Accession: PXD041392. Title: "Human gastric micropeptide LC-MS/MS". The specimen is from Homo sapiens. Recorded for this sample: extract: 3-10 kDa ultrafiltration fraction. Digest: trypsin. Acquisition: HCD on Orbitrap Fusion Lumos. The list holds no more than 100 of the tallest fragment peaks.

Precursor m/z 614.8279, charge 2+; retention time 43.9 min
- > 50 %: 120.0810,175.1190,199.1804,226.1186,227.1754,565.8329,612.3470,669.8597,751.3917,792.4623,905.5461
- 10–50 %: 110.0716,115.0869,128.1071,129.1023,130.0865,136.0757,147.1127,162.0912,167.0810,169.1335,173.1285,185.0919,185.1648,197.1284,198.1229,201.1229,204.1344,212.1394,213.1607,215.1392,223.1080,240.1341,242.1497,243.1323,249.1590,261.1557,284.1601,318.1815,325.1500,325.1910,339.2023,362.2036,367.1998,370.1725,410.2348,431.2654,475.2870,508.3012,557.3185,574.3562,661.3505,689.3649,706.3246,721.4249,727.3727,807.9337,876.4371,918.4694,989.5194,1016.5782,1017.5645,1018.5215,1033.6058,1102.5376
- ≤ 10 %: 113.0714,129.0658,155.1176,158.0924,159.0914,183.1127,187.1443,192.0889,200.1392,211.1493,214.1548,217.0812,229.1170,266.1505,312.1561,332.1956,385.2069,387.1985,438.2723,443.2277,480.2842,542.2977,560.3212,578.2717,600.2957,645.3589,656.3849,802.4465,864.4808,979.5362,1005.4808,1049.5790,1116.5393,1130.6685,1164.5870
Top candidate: (+26)-NVIGLQMGTNR 35%
Ions assigned:
  175.1190 y1
  578.2717 y5
  706.3246 y6
  876.4371 y8
  989.5194 y9
  240.1341 b2
  158.0924 y1-NH3
  223.1080 b2-NH3
  113.0714 a1
  212.1394 a2